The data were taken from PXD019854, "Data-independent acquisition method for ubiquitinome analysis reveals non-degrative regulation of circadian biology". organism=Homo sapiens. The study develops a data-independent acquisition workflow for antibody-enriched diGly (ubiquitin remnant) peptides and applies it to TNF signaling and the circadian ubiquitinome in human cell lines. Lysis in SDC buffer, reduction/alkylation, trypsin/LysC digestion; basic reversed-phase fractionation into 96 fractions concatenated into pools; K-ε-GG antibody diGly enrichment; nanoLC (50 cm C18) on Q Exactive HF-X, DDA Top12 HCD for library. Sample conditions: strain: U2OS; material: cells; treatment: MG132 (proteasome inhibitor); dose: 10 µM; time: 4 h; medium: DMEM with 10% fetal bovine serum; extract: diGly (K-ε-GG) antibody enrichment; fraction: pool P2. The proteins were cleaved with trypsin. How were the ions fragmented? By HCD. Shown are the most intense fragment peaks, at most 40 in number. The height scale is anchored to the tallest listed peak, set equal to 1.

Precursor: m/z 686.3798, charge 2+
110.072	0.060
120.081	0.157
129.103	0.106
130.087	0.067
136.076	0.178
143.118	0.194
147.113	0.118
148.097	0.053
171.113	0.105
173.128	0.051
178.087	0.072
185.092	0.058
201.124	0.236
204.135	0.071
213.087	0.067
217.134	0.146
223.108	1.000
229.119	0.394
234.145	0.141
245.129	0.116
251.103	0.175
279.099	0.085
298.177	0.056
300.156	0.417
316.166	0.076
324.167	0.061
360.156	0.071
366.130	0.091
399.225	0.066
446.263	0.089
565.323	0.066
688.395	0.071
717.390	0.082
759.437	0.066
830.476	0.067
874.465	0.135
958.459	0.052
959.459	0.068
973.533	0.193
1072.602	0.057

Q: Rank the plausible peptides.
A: DLAVVDAK(gg)DAIK, probability 99%

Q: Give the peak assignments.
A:
* 129.103 = y1-H2O
* 130.087 = y1-NH3
* 147.113 = y1
* 201.124 = a2
* 229.119 = b2
* 300.156 = b3
* 399.225 = b4
* 446.263 = y4
* 688.395 = y5
* 759.437 = y6
* 874.465 = y7
* 973.533 = y8
* 1072.602 = y9

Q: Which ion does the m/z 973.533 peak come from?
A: The peak at m/z 973.533 belongs to y8, i.e. the last 8 residues (VDAKDAIK), charge 1+.

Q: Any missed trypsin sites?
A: The peptide contains none.

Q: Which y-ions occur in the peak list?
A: y1, y4, y5, y6, y7, y8 and y9.